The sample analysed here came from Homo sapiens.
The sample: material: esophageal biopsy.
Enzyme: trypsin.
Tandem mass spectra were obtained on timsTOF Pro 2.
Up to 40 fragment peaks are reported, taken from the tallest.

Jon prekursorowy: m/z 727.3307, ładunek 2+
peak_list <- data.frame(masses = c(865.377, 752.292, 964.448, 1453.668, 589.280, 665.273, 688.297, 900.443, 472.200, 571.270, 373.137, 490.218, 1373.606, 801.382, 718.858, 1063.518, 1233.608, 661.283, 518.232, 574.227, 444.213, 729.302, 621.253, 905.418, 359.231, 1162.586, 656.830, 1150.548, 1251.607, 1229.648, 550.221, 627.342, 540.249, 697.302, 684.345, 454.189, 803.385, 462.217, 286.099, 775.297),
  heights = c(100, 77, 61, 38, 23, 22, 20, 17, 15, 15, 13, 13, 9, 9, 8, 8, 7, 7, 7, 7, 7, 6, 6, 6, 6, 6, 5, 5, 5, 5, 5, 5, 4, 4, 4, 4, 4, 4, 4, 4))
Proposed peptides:
- SDTSVVLSM[Oxidation]DNNR, probability 99%
Modifications: oxidation on M9; Precursor error: -3.2 ppm; Intensity explained: 72%; Backbone bonds with an ion: 8 of 12; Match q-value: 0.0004; Residues whose order the peaks leave open: S1-D2, D10-R13
Interpreted peaks: y4 at 518.232; y5 at 665.273; y6 at 752.292; y7 at 865.377; y8 at 964.448; y9 at 1063.518; y10 at 1150.548; y11 at 1251.607; b5 at 490.218; b6 at 589.280; y6-CH4SO at 688.297; y7-CH4SO at 801.382; y11-H2O at 1233.608; b3-H2O at 286.099; b4-H2O at 373.137; b5-H2O at 472.200; b6-H2O at 571.270; b7-H2O at 684.345; a5 at 462.217